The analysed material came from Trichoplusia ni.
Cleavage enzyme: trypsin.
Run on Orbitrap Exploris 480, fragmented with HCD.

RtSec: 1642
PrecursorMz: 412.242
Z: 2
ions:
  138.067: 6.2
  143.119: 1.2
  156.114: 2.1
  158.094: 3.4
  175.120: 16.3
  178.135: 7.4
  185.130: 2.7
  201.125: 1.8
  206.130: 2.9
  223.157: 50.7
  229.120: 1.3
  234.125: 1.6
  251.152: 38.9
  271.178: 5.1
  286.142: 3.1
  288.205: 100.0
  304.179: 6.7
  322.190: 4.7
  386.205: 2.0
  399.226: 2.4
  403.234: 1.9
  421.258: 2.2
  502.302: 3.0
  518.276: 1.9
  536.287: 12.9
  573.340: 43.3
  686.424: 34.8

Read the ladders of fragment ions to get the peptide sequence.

Precursor m/z 412.242 at 2+ works out to 822.469 Da neutral mass.

y ladder, read from the C-terminal end, beginning with water plus a proton (19.018):
y1 175.120: +156.102 = R
y2 288.205: +113.085 = L/I
y3 403.234: +115.029 = D
y4 502.302: +99.068 = V
y5 573.340: +71.038 = A
y6 686.424: +113.084 = L/I
Gap from the last y ion to MH+: 137.05 = H

b ladder, starting at 1.007 for a proton, read from the N-terminus:
b2 251.152: +250.145 = tentatively H + L/I, order unknown
b3 322.190: +71.038 = A
b4 421.258: +99.068 = V
b5 536.287: +115.029 = D
Difference between MH+ less water and the last b ion: 269.18 = tentatively L/I + R, order unknown

Assigned peptide HLAVDIR, theoretical mass 822.471 Da. The ladders do not distinguish L from I.

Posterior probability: 0.99
Assignments: 288.205 y2, 223.157 a2, 573.340 y5, 251.152 b2, 686.424 y6, 175.120 y1, 536.287 b5, 304.179 b3-H2O, 271.178 y2-NH3, 322.190 b3, 158.094 y1-NH3, 286.142 AVD internal, 502.302 y4, 185.130 LA internal, 399.226 LAVD internal, 421.258 b4, 386.205 y3-NH3, 518.276 b5-H2O, 403.234 y3, 201.125 DI-CO internal, 229.120 DI internal